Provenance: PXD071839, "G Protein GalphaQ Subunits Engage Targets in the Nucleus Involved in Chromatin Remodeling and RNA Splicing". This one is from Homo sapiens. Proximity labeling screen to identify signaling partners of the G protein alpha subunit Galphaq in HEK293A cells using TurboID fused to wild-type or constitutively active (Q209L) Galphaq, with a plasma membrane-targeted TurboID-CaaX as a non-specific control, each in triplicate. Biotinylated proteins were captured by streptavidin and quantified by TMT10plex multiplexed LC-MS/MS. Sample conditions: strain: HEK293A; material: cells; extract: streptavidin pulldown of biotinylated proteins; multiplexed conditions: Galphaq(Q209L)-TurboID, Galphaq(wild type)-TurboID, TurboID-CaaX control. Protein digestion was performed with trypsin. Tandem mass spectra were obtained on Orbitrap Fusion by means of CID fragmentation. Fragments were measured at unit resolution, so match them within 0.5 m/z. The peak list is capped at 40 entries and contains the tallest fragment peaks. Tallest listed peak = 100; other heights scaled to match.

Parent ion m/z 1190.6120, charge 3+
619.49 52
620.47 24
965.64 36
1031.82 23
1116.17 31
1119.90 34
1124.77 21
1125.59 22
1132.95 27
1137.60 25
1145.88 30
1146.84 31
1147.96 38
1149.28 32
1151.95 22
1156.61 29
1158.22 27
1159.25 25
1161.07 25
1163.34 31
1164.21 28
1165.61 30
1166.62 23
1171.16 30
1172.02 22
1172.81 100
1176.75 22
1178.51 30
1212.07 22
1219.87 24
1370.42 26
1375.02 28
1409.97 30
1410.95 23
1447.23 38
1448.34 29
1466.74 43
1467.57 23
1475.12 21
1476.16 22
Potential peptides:
  (tmtpro)-IVSFGFGSSTGLSFADLASSNSGDFAFGSK(tmtpro) at M+1 (confidence 45%)
  (tmtpro)-IVSFGFGSSTGLSFADLASSN(deam)SGDFAFGSK(tmtpro) (confidence 10%)
Either deamidation, or the instrument picked a heavier isotope.
Observed mass: 3568.814 Da (M+1 peak)
Ion assignments, taking the likeliest candidate: 1031.82: b18²⁺ | 1409.97: y26²⁺